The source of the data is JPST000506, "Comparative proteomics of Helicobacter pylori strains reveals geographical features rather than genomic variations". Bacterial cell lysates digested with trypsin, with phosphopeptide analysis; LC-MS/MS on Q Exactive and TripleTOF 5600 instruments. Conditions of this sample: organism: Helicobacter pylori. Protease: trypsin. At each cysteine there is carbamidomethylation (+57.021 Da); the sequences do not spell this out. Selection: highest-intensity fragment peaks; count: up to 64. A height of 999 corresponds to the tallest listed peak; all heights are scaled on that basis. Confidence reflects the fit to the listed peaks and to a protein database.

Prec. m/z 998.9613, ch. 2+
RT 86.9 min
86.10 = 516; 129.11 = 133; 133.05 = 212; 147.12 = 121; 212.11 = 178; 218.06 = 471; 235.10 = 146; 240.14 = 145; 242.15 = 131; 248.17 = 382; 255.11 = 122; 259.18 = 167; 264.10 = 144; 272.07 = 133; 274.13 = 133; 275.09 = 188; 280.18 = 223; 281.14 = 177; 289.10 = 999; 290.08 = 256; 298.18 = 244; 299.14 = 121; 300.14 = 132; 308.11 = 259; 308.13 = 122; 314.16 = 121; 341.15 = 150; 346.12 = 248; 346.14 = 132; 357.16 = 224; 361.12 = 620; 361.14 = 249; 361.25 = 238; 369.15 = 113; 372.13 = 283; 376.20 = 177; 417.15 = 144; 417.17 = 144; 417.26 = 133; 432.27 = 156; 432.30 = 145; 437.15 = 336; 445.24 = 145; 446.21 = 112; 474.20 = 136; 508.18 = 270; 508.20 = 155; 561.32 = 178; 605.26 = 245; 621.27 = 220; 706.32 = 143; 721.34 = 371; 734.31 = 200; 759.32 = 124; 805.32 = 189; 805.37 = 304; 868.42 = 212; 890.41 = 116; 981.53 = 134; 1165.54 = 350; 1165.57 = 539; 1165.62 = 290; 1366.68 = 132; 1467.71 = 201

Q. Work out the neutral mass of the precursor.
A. The calculation (m/z − 1.00728) × 2 returns 1995.908 Da.

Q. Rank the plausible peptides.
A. GAICGATSNPSLFCEAITK (confidence 99%)

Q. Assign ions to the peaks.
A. 147.12 = y_1, 242.15 = b_3, 248.17 = y_2, 361.25 = y_3, 432.27 = y_4, 561.32 = y_5, 721.34 = y_6, 868.42 = y_7, 981.53 = y_8, 1165.57 = y_10, 1366.68 = y_12, 1467.71 = y_13

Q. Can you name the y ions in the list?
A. y1, y2, y3, y4, y5, y6, y7, y8, y10, y12 and y13.

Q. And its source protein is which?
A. Transaldolase (tal, P56108, Helicobacter pylori), residues 27 to 45.

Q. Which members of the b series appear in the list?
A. b3.

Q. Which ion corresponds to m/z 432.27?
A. The annotation at m/z 432.27 is y_4, which stands for the last 4 residues (AITK), charge 1+.